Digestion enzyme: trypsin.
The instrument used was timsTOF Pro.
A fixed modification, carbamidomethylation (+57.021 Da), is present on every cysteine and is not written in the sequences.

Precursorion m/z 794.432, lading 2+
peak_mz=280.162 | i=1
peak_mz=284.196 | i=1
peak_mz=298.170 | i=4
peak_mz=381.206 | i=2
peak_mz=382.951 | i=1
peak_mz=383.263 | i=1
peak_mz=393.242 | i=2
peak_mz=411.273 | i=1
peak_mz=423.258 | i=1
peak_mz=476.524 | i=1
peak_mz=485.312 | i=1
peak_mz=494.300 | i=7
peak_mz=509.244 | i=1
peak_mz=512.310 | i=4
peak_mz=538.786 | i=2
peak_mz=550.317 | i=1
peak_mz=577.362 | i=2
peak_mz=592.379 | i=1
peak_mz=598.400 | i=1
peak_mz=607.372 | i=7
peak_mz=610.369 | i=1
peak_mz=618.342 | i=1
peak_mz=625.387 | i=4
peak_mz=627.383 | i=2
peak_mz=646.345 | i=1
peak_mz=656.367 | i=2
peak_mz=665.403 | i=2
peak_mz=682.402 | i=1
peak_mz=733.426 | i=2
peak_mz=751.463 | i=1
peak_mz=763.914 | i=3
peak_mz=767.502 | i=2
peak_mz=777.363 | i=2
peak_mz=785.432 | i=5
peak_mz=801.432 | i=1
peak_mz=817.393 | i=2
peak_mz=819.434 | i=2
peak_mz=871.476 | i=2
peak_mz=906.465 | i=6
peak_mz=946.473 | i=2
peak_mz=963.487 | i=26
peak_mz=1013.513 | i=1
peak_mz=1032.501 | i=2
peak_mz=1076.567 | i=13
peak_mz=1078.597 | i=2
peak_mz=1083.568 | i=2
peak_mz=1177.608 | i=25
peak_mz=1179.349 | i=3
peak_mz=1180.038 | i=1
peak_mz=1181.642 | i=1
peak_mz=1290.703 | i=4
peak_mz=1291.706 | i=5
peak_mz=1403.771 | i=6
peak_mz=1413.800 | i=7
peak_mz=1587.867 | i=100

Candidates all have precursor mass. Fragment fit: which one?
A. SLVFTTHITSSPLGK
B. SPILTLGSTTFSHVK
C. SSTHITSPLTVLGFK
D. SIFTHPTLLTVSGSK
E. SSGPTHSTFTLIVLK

B: SPILTLGSTTFSHVK. Matched b and y ion counts: 0 for A, 11 for B, 1 for C, 0 for D and 1 for E.

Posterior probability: 99%
Fragment ions: b3-18 (280.162), b3 (298.170), b4-18 (393.242), b5-18 (494.300), b5 (512.310), y10^2 (538.786), b6-18 (607.372), b6 (625.387), b7 (682.402), parent-18^2 (785.432), y7-18 (801.432), y7 (819.434), y8 (906.465), y9-17 (946.473), y9 (963.487), y10 (1076.567), y11 (1177.608), y12 (1290.703), y12 M+1 (1291.706), y13 (1403.771), parent (1587.867)